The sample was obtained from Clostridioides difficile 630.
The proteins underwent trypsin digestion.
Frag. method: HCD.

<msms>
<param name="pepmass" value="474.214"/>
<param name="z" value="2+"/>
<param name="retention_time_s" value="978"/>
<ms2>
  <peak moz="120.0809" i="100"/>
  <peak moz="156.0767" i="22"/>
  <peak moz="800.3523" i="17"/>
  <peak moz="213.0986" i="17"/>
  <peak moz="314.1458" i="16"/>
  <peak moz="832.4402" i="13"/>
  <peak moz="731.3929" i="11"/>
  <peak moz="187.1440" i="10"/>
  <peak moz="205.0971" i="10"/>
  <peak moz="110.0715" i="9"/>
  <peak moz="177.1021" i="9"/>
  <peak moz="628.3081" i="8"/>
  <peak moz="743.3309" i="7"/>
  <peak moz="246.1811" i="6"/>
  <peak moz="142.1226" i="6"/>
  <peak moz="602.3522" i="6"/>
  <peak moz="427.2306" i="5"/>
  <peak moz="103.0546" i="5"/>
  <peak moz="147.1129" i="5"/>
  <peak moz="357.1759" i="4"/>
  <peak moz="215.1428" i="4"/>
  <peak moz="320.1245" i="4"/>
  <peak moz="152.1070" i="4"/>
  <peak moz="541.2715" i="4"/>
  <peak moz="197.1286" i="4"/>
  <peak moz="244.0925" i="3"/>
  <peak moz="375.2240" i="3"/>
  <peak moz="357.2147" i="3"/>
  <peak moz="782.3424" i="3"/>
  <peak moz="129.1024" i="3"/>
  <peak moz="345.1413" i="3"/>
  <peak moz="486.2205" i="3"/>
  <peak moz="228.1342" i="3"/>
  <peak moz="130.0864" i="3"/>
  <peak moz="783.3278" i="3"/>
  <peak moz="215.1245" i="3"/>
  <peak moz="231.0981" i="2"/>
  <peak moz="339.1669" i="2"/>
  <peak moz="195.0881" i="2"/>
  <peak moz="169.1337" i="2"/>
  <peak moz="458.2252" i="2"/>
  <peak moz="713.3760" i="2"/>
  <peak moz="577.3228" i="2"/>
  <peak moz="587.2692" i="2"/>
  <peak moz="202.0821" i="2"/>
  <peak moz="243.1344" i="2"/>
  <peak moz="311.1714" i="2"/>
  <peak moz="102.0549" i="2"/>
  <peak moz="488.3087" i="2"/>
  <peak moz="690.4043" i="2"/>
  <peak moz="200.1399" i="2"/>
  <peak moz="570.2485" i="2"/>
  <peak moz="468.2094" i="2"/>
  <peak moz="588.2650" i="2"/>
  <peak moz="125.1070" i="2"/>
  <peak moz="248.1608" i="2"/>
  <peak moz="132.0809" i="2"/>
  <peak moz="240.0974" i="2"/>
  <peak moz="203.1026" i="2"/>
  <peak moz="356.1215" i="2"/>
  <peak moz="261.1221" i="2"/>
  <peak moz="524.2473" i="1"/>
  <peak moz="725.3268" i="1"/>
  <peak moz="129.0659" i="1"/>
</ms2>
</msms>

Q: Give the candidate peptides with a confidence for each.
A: FGDSNLTGH
Certainty: 99%

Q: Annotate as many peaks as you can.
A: [(110.07, "imm(H)"), (120.08, "imm(F)"), (156.08, "y1"), (177.10, "a2"), (195.09, "y2-H2O"), (200.14, "internal-NL-CO"), (202.08, "internal-SN"), (205.10, "b2"), (213.10, "y2"), (228.13, "internal-NL"), (314.15, "y3"), (320.12, "b3"), (427.23, "y4"), (524.25, "y5-NH3"), (541.27, "y5"), (628.31, "y6"), (725.33, "y7-H2O"), (743.33, "y7"), (782.34, "y8-H2O"), (783.33, "y8-NH3"), (800.35, "y8")]

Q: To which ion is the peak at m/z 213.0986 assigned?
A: m/z 213.0986: y2, the last 2 residues (GH), charge 1+.

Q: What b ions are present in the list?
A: b2 and b3.

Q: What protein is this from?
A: Membrane protein (CD630_14710, Q18BZ0), residues 731 to 739.